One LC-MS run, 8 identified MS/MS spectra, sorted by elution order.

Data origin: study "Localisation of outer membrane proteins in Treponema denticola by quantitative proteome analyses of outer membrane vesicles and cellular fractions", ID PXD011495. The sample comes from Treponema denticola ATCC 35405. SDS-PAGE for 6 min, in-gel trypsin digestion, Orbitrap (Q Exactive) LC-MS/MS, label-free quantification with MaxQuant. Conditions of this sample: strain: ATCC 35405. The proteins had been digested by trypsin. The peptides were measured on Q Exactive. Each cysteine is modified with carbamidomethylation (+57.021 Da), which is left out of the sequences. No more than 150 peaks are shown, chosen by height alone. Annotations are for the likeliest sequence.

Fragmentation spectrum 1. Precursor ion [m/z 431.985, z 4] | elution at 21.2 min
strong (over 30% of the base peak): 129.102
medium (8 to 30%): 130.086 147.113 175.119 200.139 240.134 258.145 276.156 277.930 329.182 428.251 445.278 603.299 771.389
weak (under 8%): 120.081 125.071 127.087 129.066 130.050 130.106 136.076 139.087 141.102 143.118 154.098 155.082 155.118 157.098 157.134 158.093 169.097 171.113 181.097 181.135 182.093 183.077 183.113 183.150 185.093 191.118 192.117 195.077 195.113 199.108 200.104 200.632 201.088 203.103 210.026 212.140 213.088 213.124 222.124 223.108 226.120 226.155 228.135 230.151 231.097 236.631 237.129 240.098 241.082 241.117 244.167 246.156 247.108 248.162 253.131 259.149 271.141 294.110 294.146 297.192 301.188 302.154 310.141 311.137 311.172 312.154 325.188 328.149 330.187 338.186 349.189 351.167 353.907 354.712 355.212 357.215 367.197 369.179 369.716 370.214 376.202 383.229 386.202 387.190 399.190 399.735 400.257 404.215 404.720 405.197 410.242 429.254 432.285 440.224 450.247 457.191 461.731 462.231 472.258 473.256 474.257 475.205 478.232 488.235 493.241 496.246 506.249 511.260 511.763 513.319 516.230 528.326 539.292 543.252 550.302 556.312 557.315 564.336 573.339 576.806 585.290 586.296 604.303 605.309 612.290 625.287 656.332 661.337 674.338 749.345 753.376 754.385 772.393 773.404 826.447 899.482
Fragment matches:
147.113 y1 +K
276.156 y2 +E
405.197 y3 +E
203.103 y3++
506.249 y4 +T
603.299 y5 +P
302.154 y5++
674.338 y6 +A
771.389 y7 +P
386.202 y7++
899.482 y8 +K
450.247 y8++
258.145 b2 +KE
329.182 b3 +A
428.251 b4 +V
556.312 b5 +Q
826.447 b8 +QAA
129.102 y1-H2O
130.086 y1-NH3
387.190 y3-H2O
488.235 y4-H2O
585.290 y5-H2O
656.332 y6-H2O
753.376 y7-H2O
576.806 y11-NH3++
240.134 b2-H2O
241.117 b2-NH3
311.172 b3-H2O
312.154 b3-NH3
410.242 b4-H2O
230.151 a2
301.188 a3
400.257 a4
271.141 int(QAA)
297.192 int(AKP)
310.141 int(PTE-H2O)
328.149 int(PTE)
367.197 int(PAPT)
399.190 int(APTE)
457.191 int(PTEE)
625.287 int(PAPTEE)
130.106 y1-H2O isotope
259.149 b2 isotope
330.187 b3 isotope
429.254 b4 isotope
557.315 b5 isotope
586.296 y5-H2O isotope
604.303 y5 isotope
605.309 y5 2nd isotope
754.385 y7-H2O isotope
772.393 y7 isotope
773.404 y7 2nd isotope
Match: KEAVQQAAKPAPTEEK
Match confidence: near certain, 99%
From protein: Pathogen-specific surface antigen, putative (TDE_1511, Q73MJ7)

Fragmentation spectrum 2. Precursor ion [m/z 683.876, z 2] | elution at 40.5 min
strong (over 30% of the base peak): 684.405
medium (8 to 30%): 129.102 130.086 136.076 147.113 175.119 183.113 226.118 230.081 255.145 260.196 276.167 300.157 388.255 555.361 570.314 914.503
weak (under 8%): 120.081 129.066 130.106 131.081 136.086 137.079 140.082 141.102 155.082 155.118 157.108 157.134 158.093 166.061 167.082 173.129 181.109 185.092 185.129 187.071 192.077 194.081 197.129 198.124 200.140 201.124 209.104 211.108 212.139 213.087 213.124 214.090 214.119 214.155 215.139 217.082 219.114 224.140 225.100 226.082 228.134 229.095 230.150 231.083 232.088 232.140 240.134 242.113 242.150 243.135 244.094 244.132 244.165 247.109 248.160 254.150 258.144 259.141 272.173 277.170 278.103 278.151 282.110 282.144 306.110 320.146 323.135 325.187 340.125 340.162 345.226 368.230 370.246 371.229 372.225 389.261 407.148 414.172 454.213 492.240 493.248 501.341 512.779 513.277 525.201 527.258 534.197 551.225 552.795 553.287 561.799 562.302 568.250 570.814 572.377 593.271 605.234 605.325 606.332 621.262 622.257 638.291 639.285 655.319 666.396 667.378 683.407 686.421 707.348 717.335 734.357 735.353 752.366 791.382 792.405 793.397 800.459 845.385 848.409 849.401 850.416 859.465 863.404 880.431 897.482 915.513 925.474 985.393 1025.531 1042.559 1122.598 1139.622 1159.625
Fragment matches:
147.113 y1 +K
260.196 y2 +L
388.255 y3 +Q
501.341 y4 +I
572.377 y5 +A
686.421 y6 +N
800.459 y7 +N
914.503 y8 +N
1042.559 y9 +Q
1139.622 y10 +P
570.314 y10++
228.134 b2 +LN
325.187 b3 +P
129.102 y1-H2O
130.086 y1-NH3
370.246 y3-H2O
371.229 y3-NH3
897.482 y8-NH3
1025.531 y9-NH3
1122.598 y10-NH3
561.799 y10-NH3++
211.108 b2-NH3
848.409 b8-H2O
200.140 a2
340.162 int(NPQ)
414.172 int(NNNA)
568.250 int(PQNNN)
639.285 int(PQNNNA)
130.106 y1-H2O isotope
389.261 y3 isotope
562.302 y10-NH3++ isotope
570.814 y10++ isotope
915.513 y8 isotope
Match: LNPQNNNAIQLK
Match confidence: near certain, 99%
From protein: TPR domain protein (TDE_2116, Q73KV1)

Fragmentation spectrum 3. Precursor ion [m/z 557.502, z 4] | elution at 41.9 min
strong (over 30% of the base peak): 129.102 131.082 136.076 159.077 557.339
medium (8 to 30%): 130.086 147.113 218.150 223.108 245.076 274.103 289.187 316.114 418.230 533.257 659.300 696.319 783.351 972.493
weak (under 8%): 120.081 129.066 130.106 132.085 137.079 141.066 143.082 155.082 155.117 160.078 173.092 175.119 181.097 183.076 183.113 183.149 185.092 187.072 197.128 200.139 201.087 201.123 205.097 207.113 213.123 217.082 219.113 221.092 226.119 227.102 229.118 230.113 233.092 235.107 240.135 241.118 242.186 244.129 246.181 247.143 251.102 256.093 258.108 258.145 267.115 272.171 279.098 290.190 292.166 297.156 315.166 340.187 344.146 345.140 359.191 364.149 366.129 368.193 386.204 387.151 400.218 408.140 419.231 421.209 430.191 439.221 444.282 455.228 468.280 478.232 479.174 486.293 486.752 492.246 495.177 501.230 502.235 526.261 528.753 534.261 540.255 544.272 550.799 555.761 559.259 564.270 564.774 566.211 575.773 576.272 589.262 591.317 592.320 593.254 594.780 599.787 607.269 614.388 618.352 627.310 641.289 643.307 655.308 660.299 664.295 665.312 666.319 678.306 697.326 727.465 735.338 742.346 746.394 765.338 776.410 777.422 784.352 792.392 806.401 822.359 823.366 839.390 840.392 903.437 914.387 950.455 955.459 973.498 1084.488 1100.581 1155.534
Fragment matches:
147.113 y1 +K
218.150 y2 +A
289.187 y3 +A
418.230 y4 +E
533.257 y5 +D
696.319 y6 +Y
783.351 y7 +S
914.387 y8 +M
159.077 b2 +SA
230.113 b3 +A
345.140 b4 +D
544.272 b6 +KA
659.300 b7 +D
822.359 b8 +Y
950.455 b9 +K
540.255 b10++ +E
575.773 b11++ +A
129.102 y1-H2O
130.086 y1-NH3
200.139 y2-H2O
201.123 y2-NH3
400.218 y4-H2O
678.306 y6-H2O
765.338 y7-H2O
141.066 b2-H2O
455.228 b5-H2O
526.261 b6-H2O
641.289 b7-H2O
131.082 a2
143.082 int(AA)
173.092 int(EA-CO)
183.076 int(EA-H2O)
187.072 int(AD)
201.087 int(EA)
207.113 int(AY-CO)
217.082 int(DE-CO)
223.108 int(SY-CO)
233.092 int(SY-H2O)
235.107 int(AY)
240.135 int(KE-H2O)
244.129 int(DK)
245.076 int(DE)
251.102 int(SY)
258.108 int(AAD)
258.145 int(KE)
279.098 int(DY)
292.166 int(YK)
315.166 int(ADK)
316.114 int(DEA)
364.149 int(EAY)
366.129 int(SYD)
386.204 int(AADK)
387.151 int(DEAA)
408.140 int(YDE)
421.209 int(YKE)
430.191 int(DKAD)
478.232 int(KADY)
479.174 int(YDEA)
492.246 int(YKEA)
136.076 immonium Y
130.106 y1-H2O isotope
132.085 a2 isotope
137.079 immonium Y isotope
160.078 b2 isotope
290.190 y3 isotope
419.231 y4 isotope
534.261 y5 isotope
576.272 b11++ isotope
660.299 b7 isotope
697.326 y6 isotope
784.352 y7 isotope
823.366 b8 isotope
Match: SAADKADYKEAYMSYDEAAK
Match confidence: near certain, 99%
From protein: Treponemal membrane protein, putative (TDE_2432, Q73JI6)

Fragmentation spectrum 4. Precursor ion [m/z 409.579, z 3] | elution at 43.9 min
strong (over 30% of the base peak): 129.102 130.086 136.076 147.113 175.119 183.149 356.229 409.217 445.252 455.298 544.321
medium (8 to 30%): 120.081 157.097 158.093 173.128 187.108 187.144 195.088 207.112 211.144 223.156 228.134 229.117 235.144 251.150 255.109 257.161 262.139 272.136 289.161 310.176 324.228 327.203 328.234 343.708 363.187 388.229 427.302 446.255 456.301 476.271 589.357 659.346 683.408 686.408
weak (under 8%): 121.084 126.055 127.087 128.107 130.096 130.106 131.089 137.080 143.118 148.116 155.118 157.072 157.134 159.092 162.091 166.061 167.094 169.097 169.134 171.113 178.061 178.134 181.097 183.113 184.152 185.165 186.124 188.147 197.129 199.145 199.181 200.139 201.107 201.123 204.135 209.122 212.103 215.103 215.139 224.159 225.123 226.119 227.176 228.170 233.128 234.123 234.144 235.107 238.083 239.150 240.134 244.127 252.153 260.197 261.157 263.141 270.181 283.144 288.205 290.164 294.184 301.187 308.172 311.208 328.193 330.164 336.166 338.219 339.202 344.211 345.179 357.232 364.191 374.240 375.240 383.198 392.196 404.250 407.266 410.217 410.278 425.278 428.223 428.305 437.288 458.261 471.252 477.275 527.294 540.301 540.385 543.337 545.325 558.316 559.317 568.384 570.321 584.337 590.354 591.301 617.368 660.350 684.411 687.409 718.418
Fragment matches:
175.119 y1 +R
289.161 y2 +N
388.229 y3 +V
445.252 y4 +G
544.321 y5 +V
659.346 y6 +D
186.124 b2 +KG
257.161 b3 +A
356.229 b4 +V
455.298 b5 +V
568.384 b6 +I
683.408 b7 +D
158.093 y1-NH3
272.136 y2-NH3
428.223 y4-NH3
527.294 y5-NH3
169.097 b2-NH3
239.150 b3-H2O
240.134 b3-NH3
120.081 b3-H2O++
338.219 b4-H2O
339.202 b4-NH3
437.288 b5-H2O
328.234 a4
427.302 a5
540.385 a6
228.134 int(GAV)
270.181 int(AVV)
327.203 int(GAVV)
290.164 y2 isotope
357.232 b4 isotope
428.305 a5 isotope
446.255 y4 isotope
456.301 b5 isotope
545.325 y5 isotope
660.350 y6 isotope
684.411 b7 isotope
Match: KGAVVIDVGVNR
Match confidence: near certain, 99%
From protein: Bifunctional protein FolD (folD, Q73RS2)

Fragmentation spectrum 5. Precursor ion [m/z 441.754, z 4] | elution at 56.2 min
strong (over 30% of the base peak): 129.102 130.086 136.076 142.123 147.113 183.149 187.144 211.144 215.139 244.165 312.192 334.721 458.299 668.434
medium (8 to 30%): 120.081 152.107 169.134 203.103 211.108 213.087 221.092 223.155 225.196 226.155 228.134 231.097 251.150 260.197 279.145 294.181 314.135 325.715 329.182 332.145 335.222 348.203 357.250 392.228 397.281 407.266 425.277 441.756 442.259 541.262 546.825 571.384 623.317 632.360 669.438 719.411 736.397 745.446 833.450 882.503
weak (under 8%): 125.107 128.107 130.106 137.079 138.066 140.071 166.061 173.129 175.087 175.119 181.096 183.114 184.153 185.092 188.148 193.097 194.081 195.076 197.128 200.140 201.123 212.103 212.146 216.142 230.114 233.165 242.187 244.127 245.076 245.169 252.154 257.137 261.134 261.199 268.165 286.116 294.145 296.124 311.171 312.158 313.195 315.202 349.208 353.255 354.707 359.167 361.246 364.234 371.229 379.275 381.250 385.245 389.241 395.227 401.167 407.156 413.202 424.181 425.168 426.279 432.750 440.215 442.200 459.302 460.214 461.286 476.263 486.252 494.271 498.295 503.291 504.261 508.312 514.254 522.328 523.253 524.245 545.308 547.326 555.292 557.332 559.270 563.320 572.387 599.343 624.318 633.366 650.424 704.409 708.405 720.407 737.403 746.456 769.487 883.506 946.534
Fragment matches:
147.113 y1 +K
260.197 y2 +I
389.241 y3 +E
504.261 y4 +D
632.360 y5 +K
745.446 y6 +L
498.295 y8++ +IH
546.825 y9++ +P
228.134 b2 +VQ
329.182 b3 +T
559.270 b5 +ET
882.503 b8 +LPI
129.102 y1-H2O
130.086 y1-NH3
242.187 y2-H2O
371.229 y3-H2O
486.252 y4-H2O
244.127 y4-NH3++
432.750 y7-H2O++
211.108 b2-NH3
311.171 b3-H2O
312.158 b3-NH3
541.262 b5-H2O
200.140 a2
441.756 parent++++
130.106 y1-H2O isotope
261.199 y2 isotope
547.326 y9++ isotope
633.366 y5 isotope
746.456 y6 isotope
883.506 b8 isotope
Match: VQTETLPIHLKDEIK
Match confidence: near certain, 99%
From protein: Conserved domain protein (TDE_1460, Q73MP8)

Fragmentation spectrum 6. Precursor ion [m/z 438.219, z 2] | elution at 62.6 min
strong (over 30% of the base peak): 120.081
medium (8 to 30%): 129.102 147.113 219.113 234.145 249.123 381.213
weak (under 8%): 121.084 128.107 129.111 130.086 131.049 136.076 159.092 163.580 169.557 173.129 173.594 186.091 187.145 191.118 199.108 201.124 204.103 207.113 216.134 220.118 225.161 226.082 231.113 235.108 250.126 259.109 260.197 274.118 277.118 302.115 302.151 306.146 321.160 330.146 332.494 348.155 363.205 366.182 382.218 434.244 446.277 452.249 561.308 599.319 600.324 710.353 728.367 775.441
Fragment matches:
147.113 y1 +K
234.145 y2 +S
381.213 y3 +F
452.249 y4 +A
599.319 y5 +F
728.367 y6 +E
277.118 b2 +FE
129.102 y1-H2O
130.086 y1-NH3
216.134 y2-H2O
363.205 y3-H2O
434.244 y4-H2O
710.353 y6-H2O
259.109 b2-H2O
249.123 a2
191.118 int(FA-CO)
207.113 int(FS-CO)
219.113 int(FA)
235.108 int(FS)
306.146 int(AFS)
330.146 int(EFA-H2O)
348.155 int(EFA)
366.182 int(FAF)
120.081 immonium F
121.084 immonium F isotope
220.118 int(FA) isotope
250.126 a2 isotope
382.218 y3 isotope
600.324 y5 isotope
Match: FEFAFSK
Match confidence: near certain, 99%
From protein: HD domain protein (TDE_2279, Q73KD9)

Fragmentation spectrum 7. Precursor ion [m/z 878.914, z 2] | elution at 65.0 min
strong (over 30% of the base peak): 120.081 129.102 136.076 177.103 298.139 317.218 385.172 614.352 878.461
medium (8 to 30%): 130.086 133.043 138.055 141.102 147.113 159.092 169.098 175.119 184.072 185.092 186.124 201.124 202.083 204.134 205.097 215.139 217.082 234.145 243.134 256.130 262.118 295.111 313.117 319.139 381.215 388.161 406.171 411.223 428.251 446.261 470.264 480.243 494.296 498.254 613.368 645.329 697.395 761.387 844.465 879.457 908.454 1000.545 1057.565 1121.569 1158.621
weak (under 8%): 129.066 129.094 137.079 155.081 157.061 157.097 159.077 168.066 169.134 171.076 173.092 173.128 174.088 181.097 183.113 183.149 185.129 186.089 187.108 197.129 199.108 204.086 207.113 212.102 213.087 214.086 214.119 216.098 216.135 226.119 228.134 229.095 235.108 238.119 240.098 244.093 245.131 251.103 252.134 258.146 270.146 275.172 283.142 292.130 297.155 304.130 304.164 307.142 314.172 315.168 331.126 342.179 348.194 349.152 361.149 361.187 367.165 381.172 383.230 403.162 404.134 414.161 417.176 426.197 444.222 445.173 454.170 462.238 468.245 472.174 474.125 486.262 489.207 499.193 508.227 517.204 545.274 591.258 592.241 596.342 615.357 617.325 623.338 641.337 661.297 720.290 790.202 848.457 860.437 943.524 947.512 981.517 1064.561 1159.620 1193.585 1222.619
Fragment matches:
147.113 y1 +K
204.134 y2 +G
317.218 y3 +L
446.261 y4 +E
614.352 y6 +PA
761.387 y7 +M[+15.9949]
908.454 y8 +F
1121.569 y11 +GGV
1222.619 y12 +T
205.097 b2 +GF
319.139 b3 +N
406.171 b4 +S
129.102 y1-H2O
130.086 y1-NH3
186.124 y2-H2O
187.108 y2-NH3
428.251 y4-H2O
596.342 y6-H2O
943.524 y9-CH4SO
1000.545 y10-CH4SO
1057.565 y11-CH4SO
1158.621 y12-CH4SO
388.161 b4-H2O
517.204 b5-H2O
177.103 a2
214.119 int(GGV)
216.098 int(TGG)
298.139 int(PAE)
304.164 int(GVF)
313.117 int(NSE-H2O)
314.172 int(AEL)
315.168 int(TGGV)
331.126 int(NSE)
349.152 int(FNS)
361.187 int(GGVF)
411.223 int(PAEL)
445.173 int(M[+15.9949]PAE)
468.245 int(PAELG)
120.081 immonium F
615.357 y6 isotope
1159.620 y12-CH4SO isotope
Match: GFNSETGGVFM[+15.9949]PAELGK
Match confidence: near certain, 99%
From protein: Threonine synthase, putative (TDE_2192, Q73KM5)

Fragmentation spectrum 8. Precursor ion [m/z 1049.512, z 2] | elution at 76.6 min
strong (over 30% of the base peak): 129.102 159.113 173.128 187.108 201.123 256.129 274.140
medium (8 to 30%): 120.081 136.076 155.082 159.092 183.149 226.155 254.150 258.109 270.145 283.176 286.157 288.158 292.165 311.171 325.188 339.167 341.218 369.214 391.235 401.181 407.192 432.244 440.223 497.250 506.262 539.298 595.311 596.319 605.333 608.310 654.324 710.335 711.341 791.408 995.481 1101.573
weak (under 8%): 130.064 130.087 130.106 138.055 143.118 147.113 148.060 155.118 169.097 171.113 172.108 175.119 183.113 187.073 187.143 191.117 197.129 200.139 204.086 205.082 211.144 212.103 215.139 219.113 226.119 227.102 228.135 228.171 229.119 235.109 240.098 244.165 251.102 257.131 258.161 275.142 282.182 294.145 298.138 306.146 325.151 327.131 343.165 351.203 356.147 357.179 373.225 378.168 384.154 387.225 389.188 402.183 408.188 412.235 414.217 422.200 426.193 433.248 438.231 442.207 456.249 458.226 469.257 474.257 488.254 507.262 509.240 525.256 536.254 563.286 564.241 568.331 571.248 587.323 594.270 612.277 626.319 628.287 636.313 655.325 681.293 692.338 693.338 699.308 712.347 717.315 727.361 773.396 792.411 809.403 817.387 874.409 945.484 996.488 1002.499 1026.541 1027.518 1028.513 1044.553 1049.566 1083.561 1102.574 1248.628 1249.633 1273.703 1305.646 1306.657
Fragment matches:
148.060 y1 +E
205.082 y2 +G
432.244 y4 +KV
595.311 y5 +Y
710.335 y6 +D
809.403 y7 +V
995.481 y8 +W
1248.628 y11 +PGV
1305.646 y12 +G
187.108 b2 +SV
274.140 b3 +S
387.225 b4 +I
474.257 b5 +S
187.073 y2-H2O
169.097 b2-H2O
256.129 b3-H2O
369.214 b4-H2O
456.249 b5-H2O
159.113 a2
212.103 int(GPG)
254.150 int(PGV)
311.171 int(GPGV)
378.168 int(VDY)
391.235 int(YKV)
401.181 int(WVD)
407.192 int(DYK)
506.262 int(VDYK)
539.298 int(PGVWV)
564.241 int(WVDY)
654.324 int(PGVWVD)
136.076 immonium Y
159.092 immonium W
257.131 b3-H2O isotope
275.142 b3 isotope
402.183 int(WVD) isotope
433.248 y4 isotope
507.262 int(VDYK) isotope
596.319 y5 isotope
655.325 int(PGVWVD) isotope
711.341 y6 isotope
712.347 y6 2nd isotope
996.488 y8 isotope
1249.633 y11 isotope
1306.657 y12 isotope
Match: SVSISSTMGPGVWVDYKVGE
Match confidence: near certain, 99%
From protein: Large ribosomal subunit protein uL1 (rplA, Q73JJ4)